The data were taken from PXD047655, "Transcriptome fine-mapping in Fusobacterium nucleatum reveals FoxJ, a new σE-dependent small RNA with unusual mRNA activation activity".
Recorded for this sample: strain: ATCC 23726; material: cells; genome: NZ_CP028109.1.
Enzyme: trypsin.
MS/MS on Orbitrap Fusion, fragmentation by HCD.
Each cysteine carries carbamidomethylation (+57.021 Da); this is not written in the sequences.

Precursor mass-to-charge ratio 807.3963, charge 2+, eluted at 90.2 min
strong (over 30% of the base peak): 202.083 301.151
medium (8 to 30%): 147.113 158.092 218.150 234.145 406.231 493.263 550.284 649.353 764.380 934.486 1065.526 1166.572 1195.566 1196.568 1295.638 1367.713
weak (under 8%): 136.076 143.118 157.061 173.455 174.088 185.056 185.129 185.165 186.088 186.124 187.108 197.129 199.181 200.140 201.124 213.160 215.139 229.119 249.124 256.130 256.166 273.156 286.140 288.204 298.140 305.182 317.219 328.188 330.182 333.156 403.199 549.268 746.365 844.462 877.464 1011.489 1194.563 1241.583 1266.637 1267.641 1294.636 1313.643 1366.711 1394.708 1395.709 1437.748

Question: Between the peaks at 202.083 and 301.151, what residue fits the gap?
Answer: Measured gap 99.068 versus residue mass 99.068: a match to valine (V).

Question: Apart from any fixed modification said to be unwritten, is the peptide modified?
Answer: No modification to report.

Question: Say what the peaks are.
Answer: 147.113 (y1), 234.145 (y2), 305.182 (y3), 406.231 (y4), 493.263 (y5), 550.284 (y6), 649.353 (y7), 764.380 (y8), 877.464 (y9), 934.486 (y10), 1065.526 (y11), 1166.572 (y12), 1313.643 (y13), 202.083 (b2), 301.151 (b3), 549.268 (b5), 746.365 (y8-H2O), 1295.638 (y13-H2O), 1394.708 (y14-H2O), 185.056 (b2-NH3), 174.088 (a2), 273.156 (a3), 201.124 (int ID-CO), 229.119 (int ID), 249.124 (int FT), 286.140 (int GID), 328.188 (int IDV), 403.199 (int TMGI), 1395.709 (y14-H2O M+1)

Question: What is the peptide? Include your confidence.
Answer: SNVFTMGIDVGSTASK
Est. probability: 99%

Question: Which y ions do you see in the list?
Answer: y1, y2, y3, y4, y5, y6, y7, y8, y9, y10, y11, y12 and y13.

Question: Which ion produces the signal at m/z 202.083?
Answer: m/z 202.083 represents b2, namely the first 2 residues (SN), charge 1+.

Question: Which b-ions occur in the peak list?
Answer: b2, b3 and b5.

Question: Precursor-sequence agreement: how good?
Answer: That is an error of +0.9 ppm, since the calculated m/z is 807.3956.